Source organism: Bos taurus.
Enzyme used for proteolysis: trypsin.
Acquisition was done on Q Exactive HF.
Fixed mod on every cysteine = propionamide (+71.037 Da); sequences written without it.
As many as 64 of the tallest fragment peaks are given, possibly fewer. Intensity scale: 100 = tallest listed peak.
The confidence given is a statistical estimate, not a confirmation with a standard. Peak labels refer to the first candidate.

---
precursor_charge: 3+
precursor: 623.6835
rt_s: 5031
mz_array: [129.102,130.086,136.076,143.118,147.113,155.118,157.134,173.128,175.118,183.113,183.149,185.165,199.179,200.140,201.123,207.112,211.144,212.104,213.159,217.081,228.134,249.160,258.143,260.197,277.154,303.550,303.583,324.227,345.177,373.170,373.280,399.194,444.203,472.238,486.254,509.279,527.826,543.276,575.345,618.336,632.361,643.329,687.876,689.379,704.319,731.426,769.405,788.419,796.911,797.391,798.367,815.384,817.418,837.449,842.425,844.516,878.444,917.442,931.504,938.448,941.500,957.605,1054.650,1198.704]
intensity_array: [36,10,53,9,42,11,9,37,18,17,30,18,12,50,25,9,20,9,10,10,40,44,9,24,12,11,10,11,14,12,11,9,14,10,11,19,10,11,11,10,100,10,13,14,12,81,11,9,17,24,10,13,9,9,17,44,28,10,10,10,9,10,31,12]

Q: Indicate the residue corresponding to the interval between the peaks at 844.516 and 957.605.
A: Subtraction gives 113.089, which matches the residue mass of leucine or isoleucine (L/I) (113.084).

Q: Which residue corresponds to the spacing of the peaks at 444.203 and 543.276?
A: The gap equals 99.073 and corresponds to valine (V), which has a residue mass of 99.068.

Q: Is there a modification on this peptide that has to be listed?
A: Modifications to report: none.

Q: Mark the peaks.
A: y6 632.36, y7 731.43, a2 200.14, y8 844.52, y1 147.11, b2 228.13, internal-TV-CO 173.13, y1-H2O 129.10, y10 1054.65, internal-PL-CO 183.15, internal-TV 201.12, y2 260.20, internal-PL 211.14, internal-LV-CO 185.17, internal-TV-H2O 183.11, b4 444.20, b8 815.38, internal-GSDL 373.17, y12 1198.70, internal-PLL 324.23, b5 543.28, y5 575.35, y3 373.28, internal-DT 217.08, b8-NH3 798.37, y1-NH3 130.09, internal-LV 213.16, y10²⁺ 527.83, y9 957.61

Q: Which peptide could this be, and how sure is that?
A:
* NLDTVQGSPLLVGSDLLK (prob. 99%)

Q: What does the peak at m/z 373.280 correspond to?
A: The peak at m/z 373.280 is y3: the last 3 residues (LLK), charge 1+.

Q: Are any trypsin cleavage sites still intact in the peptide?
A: No missed sites.

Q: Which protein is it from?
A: Plexin-B2 (PLXNB2, G3X755), residues 790 to 807.

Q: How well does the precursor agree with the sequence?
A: Taking 623.6824 as the calculated m/z, the error equals +1.7 ppm.